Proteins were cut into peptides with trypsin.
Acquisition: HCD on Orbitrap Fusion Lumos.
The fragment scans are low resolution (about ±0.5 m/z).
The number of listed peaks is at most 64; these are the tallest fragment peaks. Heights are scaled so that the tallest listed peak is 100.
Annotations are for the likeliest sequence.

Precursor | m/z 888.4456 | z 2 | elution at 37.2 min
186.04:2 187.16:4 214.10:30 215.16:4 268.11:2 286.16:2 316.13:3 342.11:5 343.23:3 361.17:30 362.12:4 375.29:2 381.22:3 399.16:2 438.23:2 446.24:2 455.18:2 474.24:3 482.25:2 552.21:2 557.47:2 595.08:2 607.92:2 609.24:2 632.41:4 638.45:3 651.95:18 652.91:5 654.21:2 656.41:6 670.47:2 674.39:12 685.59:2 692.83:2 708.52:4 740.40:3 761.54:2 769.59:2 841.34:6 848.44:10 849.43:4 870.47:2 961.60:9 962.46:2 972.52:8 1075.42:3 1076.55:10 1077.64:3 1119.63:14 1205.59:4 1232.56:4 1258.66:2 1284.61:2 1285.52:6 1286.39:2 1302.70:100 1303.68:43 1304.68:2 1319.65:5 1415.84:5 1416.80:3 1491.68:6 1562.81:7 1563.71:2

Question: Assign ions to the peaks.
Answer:
632.41: y5+
761.54: y6+
848.44: y7+
961.60: y8+
1076.55: y9+
1205.59: y10+
1302.70: y11+
651.95: y11++
1415.84: y12+
708.52: y12++
1562.81: y13+
214.10: b2+
361.17: b3+
474.24: b4+
1284.61: y11-H2O+
446.24: a4+
362.12: b3+ iso1
849.43: y7+ iso1
962.46: y8+ iso1
1077.64: y9+ iso1
1303.68: y11+ iso1
1416.80: y12+ iso1
1563.71: y13+ iso1

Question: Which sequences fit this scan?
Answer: VNFLPEDISETELNR (99%)

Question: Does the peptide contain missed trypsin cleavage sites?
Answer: Missed cleavages: none.

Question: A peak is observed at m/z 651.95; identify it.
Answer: What appears at m/z 651.95 is y11++, namely the last 11 residues (PEDISETELNR), charge 2+.

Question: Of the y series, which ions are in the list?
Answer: y5, y6, y7, y8, y9, y10, y11, y12 and y13.

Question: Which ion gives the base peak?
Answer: The peak at m/z 1302.70 belongs to y11+, i.e. the last 11 residues (PEDISETELNR), charge 1+.